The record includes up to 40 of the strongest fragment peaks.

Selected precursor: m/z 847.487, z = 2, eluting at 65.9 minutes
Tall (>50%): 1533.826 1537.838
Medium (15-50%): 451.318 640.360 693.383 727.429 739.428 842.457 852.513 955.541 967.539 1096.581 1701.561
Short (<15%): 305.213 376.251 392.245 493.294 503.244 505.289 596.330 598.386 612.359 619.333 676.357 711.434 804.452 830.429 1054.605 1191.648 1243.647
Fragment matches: {"intact tag": 305.213, "b1": 392.245, "y1": 451.318, "b2": 493.294, "y2": 598.386, "b3": 640.360, "a4": 711.434, "y3": 727.429, "b4": 739.428, "y4": 842.457, "b5": 852.513, "y5": 955.541, "b6": 967.539, "y6": 1054.605, "b7": 1096.581, "b8": 1243.647}
Putative IDs: {"(+304.21)-STFVLDEFK(+304.21)": 0.99}
Chemical formula: C67[13C]14H126N12[15N]4O22
Theoretical neutral mass: 1692.9584 Da
Backbone bonds with an ion: 8 of 8
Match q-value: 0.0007
Protein: Elongation factor 1-gamma (EEF1G, P26641)
Observed mass: 1692.959 Da
Order not shown by the fragments: none

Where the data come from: The material is from Homo sapiens. The sample: run type: fraction series; extract: whole proteome (no phospho-enrichment); tmt channels: vehicle (DMSO) or ALK inhibitor (AL1), monoculture or coculture with fibroblasts, 4 replicates each; fraction: 17. Proteins were subjected to digestion with trypsin. The data come from Q Exactive.